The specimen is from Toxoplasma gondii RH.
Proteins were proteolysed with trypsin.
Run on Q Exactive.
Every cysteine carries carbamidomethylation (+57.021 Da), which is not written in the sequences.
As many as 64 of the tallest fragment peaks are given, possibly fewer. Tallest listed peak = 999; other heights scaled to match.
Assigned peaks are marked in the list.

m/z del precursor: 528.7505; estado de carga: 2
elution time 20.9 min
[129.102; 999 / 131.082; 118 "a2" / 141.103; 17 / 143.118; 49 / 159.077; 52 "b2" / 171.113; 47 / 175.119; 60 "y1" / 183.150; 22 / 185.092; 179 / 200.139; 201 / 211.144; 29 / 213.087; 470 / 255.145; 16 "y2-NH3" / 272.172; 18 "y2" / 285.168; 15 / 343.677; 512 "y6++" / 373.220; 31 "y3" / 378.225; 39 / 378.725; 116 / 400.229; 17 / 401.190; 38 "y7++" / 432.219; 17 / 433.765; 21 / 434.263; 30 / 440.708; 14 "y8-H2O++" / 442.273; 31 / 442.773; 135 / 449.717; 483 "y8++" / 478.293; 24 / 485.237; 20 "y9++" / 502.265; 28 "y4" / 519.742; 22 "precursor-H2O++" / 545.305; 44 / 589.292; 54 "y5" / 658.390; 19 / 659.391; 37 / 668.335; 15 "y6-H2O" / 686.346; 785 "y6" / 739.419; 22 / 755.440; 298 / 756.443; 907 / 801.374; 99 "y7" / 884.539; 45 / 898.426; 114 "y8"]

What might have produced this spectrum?
1. SAPDPSETPR	high

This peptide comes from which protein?
Uncharacterized protein (TGRH88_074240, A0A7J6K3S5), residues 149 to 158.

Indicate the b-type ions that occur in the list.
b2.

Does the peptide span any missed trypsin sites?
None present.

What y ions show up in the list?
y1, y2, y3, y4, y5, y6, y7, y8 and y9.